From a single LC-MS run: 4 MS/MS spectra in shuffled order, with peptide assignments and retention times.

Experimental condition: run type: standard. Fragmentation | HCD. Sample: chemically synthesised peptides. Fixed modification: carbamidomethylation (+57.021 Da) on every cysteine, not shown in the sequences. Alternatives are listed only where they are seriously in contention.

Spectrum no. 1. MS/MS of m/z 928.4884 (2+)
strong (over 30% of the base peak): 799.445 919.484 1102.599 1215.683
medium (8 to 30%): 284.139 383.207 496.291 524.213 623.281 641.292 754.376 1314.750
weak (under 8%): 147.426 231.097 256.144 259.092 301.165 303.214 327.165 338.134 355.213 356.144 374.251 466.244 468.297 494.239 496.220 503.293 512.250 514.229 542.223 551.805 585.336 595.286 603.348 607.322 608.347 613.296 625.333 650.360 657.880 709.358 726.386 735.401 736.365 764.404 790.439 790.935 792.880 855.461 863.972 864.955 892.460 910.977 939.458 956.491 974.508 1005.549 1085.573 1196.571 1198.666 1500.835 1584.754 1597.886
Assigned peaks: 303.214 is y2 | 374.251 is y3 | 503.293 is y4 | 650.360 is y5 | 764.404 is y6 | 892.460 is y7 | 1005.549 is y8 | 1102.599 is y9 | 551.805 is y9++ | 1215.683 is y10 | 608.347 is y10++ | 1314.750 is y11 | 657.880 is y11++ | 1500.835 is y12 | 1597.886 is y13 | 799.445 is y13++ | 863.972 is y14++ | 259.092 is b2 | 356.144 is b3 | 542.223 is b4 | 641.292 is b5 | 754.376 is b6 | 1085.573 is y9-NH3 | 1198.666 is y10-NH3 | 790.439 is y13-H2O++ | 790.935 is y13-NH3++ | 855.461 is y14-NH3++ | 338.134 is b3-H2O | 524.213 is b4-H2O | 623.281 is b5-H2O | 736.365 is b6-H2O | 231.097 is a2 | 514.229 is a4 | 613.296 is a5 | 726.386 is a6 | 919.484 is precursor-H2O++ | 256.144 is internal PW-CO | 284.139 is internal PW | 383.207 is internal PWV | 496.291 is internal PWVL | 512.250 is internal EPWV
Likeliest peptide: EEPWVLPLQNFEARK
Certainty: 99%
Other candidates: n/a
RT: 48.6 min

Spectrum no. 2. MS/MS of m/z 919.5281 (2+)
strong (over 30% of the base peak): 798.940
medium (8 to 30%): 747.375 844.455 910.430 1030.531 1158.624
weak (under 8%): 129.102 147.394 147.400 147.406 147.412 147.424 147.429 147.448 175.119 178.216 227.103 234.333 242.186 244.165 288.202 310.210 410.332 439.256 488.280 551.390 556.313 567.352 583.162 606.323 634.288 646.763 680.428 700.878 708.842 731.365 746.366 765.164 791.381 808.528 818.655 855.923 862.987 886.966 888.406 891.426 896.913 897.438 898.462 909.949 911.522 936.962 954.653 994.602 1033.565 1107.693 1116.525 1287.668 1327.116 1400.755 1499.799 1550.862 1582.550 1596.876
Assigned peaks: 175.119 is y1 | 288.202 is y2 | 488.280 is y4 | 731.365 is y6 | 844.455 is y7 | 1030.531 is y8 | 1158.624 is y9 | 1287.668 is y10 | 1400.755 is y11 | 700.878 is y11++ | 1499.799 is y12 | 1596.876 is y13 | 798.940 is y13++ | 862.987 is y14++ | 242.186 is b2 | 551.390 is b5 | 680.428 is b6 | 808.528 is b7 | 994.602 is b8 | 1107.693 is b9 | 1550.862 is b13 | 310.210 is internal PVL | 439.256 is internal PVLE | 567.352 is internal PVLEK
Likeliest peptide: LKPVLEKWLNEAELR
Certainty: 99%
Other candidates: n/a
RT: 42.3 min

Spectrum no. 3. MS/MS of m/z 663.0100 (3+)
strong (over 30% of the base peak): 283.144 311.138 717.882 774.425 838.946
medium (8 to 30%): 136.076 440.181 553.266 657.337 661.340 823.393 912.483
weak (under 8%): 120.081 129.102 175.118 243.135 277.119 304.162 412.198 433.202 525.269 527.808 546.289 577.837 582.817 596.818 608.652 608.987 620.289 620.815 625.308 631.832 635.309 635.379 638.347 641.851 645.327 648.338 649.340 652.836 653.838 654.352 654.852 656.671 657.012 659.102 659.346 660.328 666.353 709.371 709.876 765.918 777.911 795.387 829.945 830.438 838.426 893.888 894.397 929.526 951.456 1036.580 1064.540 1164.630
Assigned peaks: 175.118 is y1 | 304.162 is y2 | 433.202 is y3 | 546.289 is y4 | 660.328 is y5 | 823.393 is y6 | 412.198 is y6++ | 951.456 is y7 | 1064.540 is y8 | 596.818 is y9++ | 661.340 is y10++ | 717.882 is y11++ | 774.425 is y12++ | 838.946 is y13++ | 912.483 is y14++ | 608.652 is y14+++ | 311.138 is b2 | 440.181 is b3 | 553.266 is b4 | 666.353 is b5 | 795.387 is b6 | 1036.580 is b8 | 1164.630 is b9 | 582.817 is b9++ | 777.911 is b12++ | 652.836 is y10-NH3++ | 709.371 is y11-NH3++ | 765.918 is y12-NH3++ | 829.945 is y13-H2O++ | 830.438 is y13-NH3++ | 648.338 is b5-H2O | 283.144 is a2 | 525.269 is a4 | 657.012 is precursor-H2O+++ | 657.337 is precursor-NH3+++ | 243.135 is internal EL | 277.119 is internal FE | 120.081 is imm. F | 136.076 is imm. Y | 608.987 is y14+++ isotope | 709.876 is y11-NH3++ isotope
Likeliest peptide: YFELLEKLQYNLEER
Certainty: 99%
Other candidates: n/a
RT: 54.1 min

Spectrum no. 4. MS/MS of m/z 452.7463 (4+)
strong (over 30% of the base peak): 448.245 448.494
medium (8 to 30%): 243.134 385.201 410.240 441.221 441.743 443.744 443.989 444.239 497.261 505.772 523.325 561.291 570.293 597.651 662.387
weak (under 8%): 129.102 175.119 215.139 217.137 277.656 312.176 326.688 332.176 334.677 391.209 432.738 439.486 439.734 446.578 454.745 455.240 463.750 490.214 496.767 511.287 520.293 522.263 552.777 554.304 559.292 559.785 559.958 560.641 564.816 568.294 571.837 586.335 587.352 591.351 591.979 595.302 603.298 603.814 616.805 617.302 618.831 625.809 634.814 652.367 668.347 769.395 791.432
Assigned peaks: 175.119 is y1 | 312.176 is y2 | 441.221 is y3 | 554.304 is y4 | 277.656 is y4++ | 668.347 is y5 | 334.677 is y5++ | 769.395 is y6 | 385.201 is y6++ | 441.743 is y7++ | 505.772 is y8++ | 570.293 is y9++ | 634.814 is y10++ | 560.641 is y14+++ | 463.750 is b8++ | 520.293 is b9++ | 432.738 is y7-H2O++ | 496.767 is y8-H2O++ | 497.261 is y8-NH3++ | 561.291 is y9-H2O++ | 625.809 is y10-H2O++ | 410.240 is b4-NH3 | 523.325 is b5-NH3 | 652.367 is b6-NH3 | 326.688 is b6-NH3++ | 391.209 is b7-NH3++ | 454.745 is b8-H2O++ | 455.240 is b8-NH3++ | 511.287 is b9-H2O++ | 618.831 is b11-H2O++ | 448.245 is precursor-H2O++++ | 448.494 is precursor-NH3++++ | 215.139 is internal LT | 243.134 is internal LE
Likeliest peptide: QGKLLEEQLTNLEHR
Certainty: 99%
Other candidates: n/a
RT: 33.4 min